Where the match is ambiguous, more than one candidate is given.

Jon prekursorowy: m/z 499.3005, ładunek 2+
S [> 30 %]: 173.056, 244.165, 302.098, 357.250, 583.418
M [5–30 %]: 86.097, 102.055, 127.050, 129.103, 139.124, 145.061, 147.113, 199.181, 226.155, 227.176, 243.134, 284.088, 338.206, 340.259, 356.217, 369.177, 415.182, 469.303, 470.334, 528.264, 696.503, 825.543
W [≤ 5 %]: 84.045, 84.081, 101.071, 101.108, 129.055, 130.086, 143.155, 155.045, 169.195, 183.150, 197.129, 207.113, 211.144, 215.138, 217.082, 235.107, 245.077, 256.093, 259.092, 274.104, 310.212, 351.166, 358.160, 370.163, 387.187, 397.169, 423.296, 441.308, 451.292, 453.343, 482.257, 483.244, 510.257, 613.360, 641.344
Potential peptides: {"GDELIILPK": "99%"}
Modified residues: none
Chemical formula: C46H80N10O14
Calculated monoisotopic mass: 996.5855 Da
Precursor mass error: +0.9 ppm
Intensity explained: 86%
Bonds covered: 7 of 8
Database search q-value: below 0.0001
Source protein: Phenylacetyl-CoA ligase (SMACR_01356, A0A8S8ZUW7)
Observed mass: 996.586 Da
Explained peaks: 84.045 [imm E-18]; 84.081 [imm K-17]; 86.097 [imm L/I]; 101.108 [imm K]; 102.055 [imm E]; 129.103 [y1-18]; 130.086 [y1-17]; 145.061 [a2]; 147.113 [y1]; 155.045 [b2-18]; 173.056 [b2]; 183.150 [internal-LP-28]; 199.181 [internal-LI-28]; 211.144 [internal-LP]; 215.138 [internal-EL-28]; 217.082 [internal-DE-28]; 226.155 [y2-18]; 227.176 [internal-LI]; 243.134 [internal-EL]; 244.165 [y2]; 245.077 [internal-DE]; 274.104 [a3]; 284.088 [b3-18]; 302.098 [b3]; 338.206 [internal-ELI-18]; 340.259 [internal-LII]; 356.217 [internal-ELI]; 357.250 [y3]; 358.160 [internal-DEL]; 387.187 [a4]; 397.169 [b4-18]; 415.182 [b4]; 453.343 [internal-LIIL]; 469.303 [internal-ELII]; 470.334 [y4]; 510.257 [b5-18]; 528.264 [b5]; 583.418 [y5]; 641.344 [b6]; 696.503 [y6]; 825.543 [y7]

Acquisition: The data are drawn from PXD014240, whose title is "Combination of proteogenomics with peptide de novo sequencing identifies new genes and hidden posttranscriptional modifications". Sample species: Sordaria macrospora. Conditions of this sample: strain: R19027 (wild type); genotype: wild type; genome: PRJNA391581; material: mycelium; time: 7 days; medium: BMM liquid medium; method: trypsin digestion, pH 8. Digest: trypsin.